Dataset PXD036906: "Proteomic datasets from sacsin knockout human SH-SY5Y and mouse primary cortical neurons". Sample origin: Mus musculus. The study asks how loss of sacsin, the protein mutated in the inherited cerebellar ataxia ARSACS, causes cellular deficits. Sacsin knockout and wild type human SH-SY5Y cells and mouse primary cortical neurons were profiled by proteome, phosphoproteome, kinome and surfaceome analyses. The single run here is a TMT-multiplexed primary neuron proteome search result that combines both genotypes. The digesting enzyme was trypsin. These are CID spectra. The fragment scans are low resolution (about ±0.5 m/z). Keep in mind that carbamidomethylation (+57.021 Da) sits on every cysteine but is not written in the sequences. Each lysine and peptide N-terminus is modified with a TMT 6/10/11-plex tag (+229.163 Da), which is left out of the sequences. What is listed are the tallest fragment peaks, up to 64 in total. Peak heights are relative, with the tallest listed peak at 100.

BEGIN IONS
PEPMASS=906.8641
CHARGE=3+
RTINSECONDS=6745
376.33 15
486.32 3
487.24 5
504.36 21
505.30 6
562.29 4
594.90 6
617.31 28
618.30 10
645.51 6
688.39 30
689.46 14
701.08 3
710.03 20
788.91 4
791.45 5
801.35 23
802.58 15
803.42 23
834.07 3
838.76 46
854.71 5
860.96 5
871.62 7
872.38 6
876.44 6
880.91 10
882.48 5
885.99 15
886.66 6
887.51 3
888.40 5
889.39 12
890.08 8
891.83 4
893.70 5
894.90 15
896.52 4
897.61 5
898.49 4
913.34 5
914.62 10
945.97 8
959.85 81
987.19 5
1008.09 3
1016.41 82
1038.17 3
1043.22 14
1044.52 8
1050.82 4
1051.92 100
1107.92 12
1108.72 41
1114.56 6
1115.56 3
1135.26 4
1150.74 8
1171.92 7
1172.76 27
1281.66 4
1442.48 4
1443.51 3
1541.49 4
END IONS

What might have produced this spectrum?
GKFPQTATEWAEILALQK
Confidence: very strong, 99%
Lower-ranked matches: none found

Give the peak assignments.
1051.92	b15 2+
1016.41	b5 or b14 2+
959.85	b13 2+
838.76	b11 2+
688.39	y4
617.31	y3
803.42	b10 2+
801.35	y5 or y12 2+
504.36	y2
710.03	b9 2+
376.33	y1
689.46	y4 isotope
1107.92	b16 2+
618.30	y3 isotope
914.62	y6
594.90	b7 2+
505.30	y2 isotope
645.51	b8 2+
1114.56	y8
897.61	y6-NH3
487.24	y2-NH3
888.40	b4
791.45	b3
896.52	y6-H2O
486.32	y2-H2O
1115.56	y8 isotope
1038.17	y16 2+

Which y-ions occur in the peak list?
y1, y2, y3, y4, y6, y8 and y16.